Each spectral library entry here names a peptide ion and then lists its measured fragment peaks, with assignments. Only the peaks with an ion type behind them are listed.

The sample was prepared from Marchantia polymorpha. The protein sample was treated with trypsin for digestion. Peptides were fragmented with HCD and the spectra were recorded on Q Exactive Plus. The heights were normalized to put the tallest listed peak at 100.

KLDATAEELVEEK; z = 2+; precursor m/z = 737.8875
102.055 8 Imm-E
129.102 100 y1-H2O
130.086 18 y1-NH3
147.113 38 y1
242.186 9 b2
258.144 17 y2-H2O
276.155 15 y2
357.213 9 b3
387.187 15 y3-H2O
405.198 14 y3
504.270 12 y4
728.883 11 parent-H2O²⁺
729.377 22 b7
858.419 8 b8
875.433 8 y7
946.469 17 y8
971.500 14 b9
1047.527 14 y9
1070.576 12 b10
1118.546 13 y10
1199.603 10 b11
1233.583 33 y11
1346.671 18 y12
Estimated confidence: 99%

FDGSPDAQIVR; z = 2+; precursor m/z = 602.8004
120.081 77 Imm-F
145.060 5 internal GS
175.118 13 y1
213.087 3 internal PD
235.107 23 a2
242.076 3 internal DGS-H2O
257.160 2 y2-NH3
260.086 5 internal DGS
263.102 40 b2
274.185 5 y2
320.123 16 b3
379.160 8 a4
387.270 4 y3
389.144 8 b4-H2O
399.726 36 y7²⁺
407.154 6 b4
412.183 3 internal PDAQ
434.236 2 y8-H2O²⁺
443.242 3 y8²⁺
462.744 5 y9-H2O²⁺
515.330 5 y4
525.265 2 internal PDAQI
586.366 29 y5
701.390 10 y6
781.419 3 y7-NH3
798.444 100 y7
885.473 7 y8
924.485 2 y9-H2O
942.498 38 y9
1057.522 18 y10
Estimated confidence: 99%